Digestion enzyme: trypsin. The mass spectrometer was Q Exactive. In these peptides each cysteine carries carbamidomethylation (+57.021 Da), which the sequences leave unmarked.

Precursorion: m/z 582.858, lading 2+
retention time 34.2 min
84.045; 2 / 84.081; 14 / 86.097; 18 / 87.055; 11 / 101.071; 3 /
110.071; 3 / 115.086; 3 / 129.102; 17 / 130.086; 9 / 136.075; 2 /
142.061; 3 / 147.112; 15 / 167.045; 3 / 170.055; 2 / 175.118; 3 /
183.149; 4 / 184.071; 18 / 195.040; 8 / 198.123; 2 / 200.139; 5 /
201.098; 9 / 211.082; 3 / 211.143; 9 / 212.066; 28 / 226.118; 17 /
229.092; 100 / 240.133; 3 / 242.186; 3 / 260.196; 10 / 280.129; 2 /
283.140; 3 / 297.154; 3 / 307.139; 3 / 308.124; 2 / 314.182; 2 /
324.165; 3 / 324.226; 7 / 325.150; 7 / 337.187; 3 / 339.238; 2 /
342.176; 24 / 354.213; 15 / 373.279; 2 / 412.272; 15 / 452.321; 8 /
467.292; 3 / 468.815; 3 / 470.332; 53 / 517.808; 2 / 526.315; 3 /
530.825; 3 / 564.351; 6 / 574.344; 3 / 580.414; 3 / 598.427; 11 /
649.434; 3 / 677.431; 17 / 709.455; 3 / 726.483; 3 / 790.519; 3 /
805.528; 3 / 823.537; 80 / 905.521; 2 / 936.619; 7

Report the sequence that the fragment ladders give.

The precursor sits at m/z 582.858 with charge 2+, so the neutral mass is 1163.701 Da.

Beginning at water plus a proton (19.018), read the y ions from the C-terminus:
y1 147.112: +128.094 = K
y2 260.196: +113.084 = L/I
y3 373.279: +113.083 = L/I
y4 470.332: +97.053 = P
y5 598.427: +128.095 = K
y6 726.483: +128.056 = Q
y7 823.537: +97.054 = P
y8 936.619: +113.082 = L/I
Intact peptide (MH+) less the final y ion: 228.09 = perhaps M + P, or N + N (order unknown)

For the b series, read from the N-terminus and start from a proton (1.007):
b2 229.092: +228.085 = perhaps M + P, or N + N (order unknown)
b3 342.176: +113.084 = L/I
b(n) 905.521: +563.345 = a gap, left open
Remainder from the last b ion to MH+ minus water: 241.18 = perhaps K + L/I (order unknown)

So far the sequence reads [gap 228.085]LPQKPLLK, with masses in place of the unread parts. Leu and Ile weigh the same, so both are written L.

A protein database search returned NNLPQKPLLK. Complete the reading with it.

The gap of 228.085 is NN, calculated 228.086.
The whole peptide comes to 1163.703 Da, against 1163.701 measured.

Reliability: very strong
Explained peaks: y1 at 147.11; y2 at 260.20; y3 at 373.28; y4 at 470.33; y5 at 598.43; y6 at 726.48; y7 at 823.54; y7++ at 412.27; y8 at 936.62; y8++ at 468.82; b2 at 229.09; b3 at 342.18; b8 at 905.52; y1-H2O at 129.10; y1-NH3 at 130.09; y2-H2O at 242.19; y4-H2O at 452.32; y6-NH3 at 709.46; b2-H2O at 211.08; b2-NH3 at 212.07; b3-H2O at 324.17; b3-NH3 at 325.15; a1 at 87.06; a2 at 201.10; a3 at 314.18; precursor-NH3++ at 574.34; internal LP-CO at 183.15; internal PQ-CO at 198.12; internal LP at 211.14; internal PQ at 226.12; internal PLL at 324.23; internal KPL at 339.24; internal PQK at 354.21; internal PQKPL at 564.35; internal PQKPLL at 677.43; imm. Q-NH3 at 84.05; imm. K-NH3 at 84.08; imm. L/I at 86.10; imm. Q at 101.07